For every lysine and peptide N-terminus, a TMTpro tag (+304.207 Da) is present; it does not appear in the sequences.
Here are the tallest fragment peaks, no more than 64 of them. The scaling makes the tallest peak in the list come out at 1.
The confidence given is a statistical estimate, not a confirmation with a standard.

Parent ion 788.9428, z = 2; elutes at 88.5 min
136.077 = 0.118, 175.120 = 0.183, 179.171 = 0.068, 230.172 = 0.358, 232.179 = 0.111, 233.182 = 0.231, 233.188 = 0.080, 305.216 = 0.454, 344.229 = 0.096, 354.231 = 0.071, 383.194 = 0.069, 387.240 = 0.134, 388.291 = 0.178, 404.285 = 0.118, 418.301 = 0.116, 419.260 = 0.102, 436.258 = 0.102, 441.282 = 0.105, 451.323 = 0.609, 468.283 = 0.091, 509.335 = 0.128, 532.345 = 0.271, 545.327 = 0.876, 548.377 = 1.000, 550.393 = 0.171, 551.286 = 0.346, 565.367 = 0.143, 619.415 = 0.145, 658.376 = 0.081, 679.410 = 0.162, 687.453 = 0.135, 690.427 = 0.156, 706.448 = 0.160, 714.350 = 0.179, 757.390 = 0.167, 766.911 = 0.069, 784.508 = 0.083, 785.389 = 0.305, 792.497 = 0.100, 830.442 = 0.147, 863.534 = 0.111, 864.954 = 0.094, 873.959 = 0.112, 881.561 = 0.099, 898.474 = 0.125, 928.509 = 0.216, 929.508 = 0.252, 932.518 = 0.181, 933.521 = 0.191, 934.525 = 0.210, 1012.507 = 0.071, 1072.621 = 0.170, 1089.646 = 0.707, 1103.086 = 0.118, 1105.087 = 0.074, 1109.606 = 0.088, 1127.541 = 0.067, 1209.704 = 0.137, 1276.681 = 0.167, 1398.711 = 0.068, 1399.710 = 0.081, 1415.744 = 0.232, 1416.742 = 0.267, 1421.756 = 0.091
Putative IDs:
* MDYALNNK | secure
Modifications: only the fixed ones
Formula: C57[13C]14H115N13[15N]4O20S
Monoisotopic mass: 1575.8576 Da
Intensity explained: 25%
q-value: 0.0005
Taxon: Mus musculus
Observed mass: 1575.871 Da
Interpreted peaks: y1 451.32; y2 565.37; y3 679.41; y4 792.50; y5 863.53; b1 436.26; b2 551.29; b3 714.35; b4 785.39; b5 898.47; b6 1012.51; a4 757.39; Imm-Y 136.08; cleaved tag 305.22

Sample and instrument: The sample was taken from Mus musculus. Digestion protease: trypsin. The fragmentation method was HCD, and the measurements were made on Orbitrap Exploris 480.